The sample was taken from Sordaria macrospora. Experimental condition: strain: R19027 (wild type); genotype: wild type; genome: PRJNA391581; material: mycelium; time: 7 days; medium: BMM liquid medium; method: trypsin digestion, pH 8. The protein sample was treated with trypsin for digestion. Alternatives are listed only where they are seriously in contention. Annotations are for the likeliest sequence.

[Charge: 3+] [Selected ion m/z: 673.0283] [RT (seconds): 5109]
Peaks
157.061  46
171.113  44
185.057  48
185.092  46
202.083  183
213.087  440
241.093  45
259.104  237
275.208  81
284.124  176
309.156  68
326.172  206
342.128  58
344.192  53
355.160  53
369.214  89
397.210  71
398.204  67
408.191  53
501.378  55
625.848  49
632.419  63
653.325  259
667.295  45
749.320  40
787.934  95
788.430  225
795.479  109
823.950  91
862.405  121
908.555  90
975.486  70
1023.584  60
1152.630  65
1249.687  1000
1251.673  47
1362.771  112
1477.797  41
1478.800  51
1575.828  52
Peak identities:
275.208,y2 +KK
501.378,y4 +LI
632.419,y5 +M
795.479,y6 +Y
908.555,y7 +L
1023.584,y8 +D
1152.630,y9 +E
1249.687,y10 +P
1362.771,y11 +L
1477.797,y12 +D
787.934,y13++ +P
202.083,b2 +SN
259.104,b3 +G
185.057,b2-NH3
241.093,b3-H2O
355.160,b4-NH3
171.113,internal GL
185.092,internal PD-CO
213.087,internal PD
284.124,internal APD
326.172,internal PDL
342.128,internal PED
397.210,internal LAPD
667.295,internal PDLPED
749.320,internal PEDLYM
1478.800,y12 isotope
Peptide call: SNGLAPDLPEDLYMLIKK (0.99)
Molecular formula: C91H149N21O28S
Error: +1.4 ppm
Matched intensity: 73%
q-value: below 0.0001
Taxon: Sordaria macrospora
Observed mass: 2016.063 Da
Residues the ladder does not order: S1-N2, L4-A5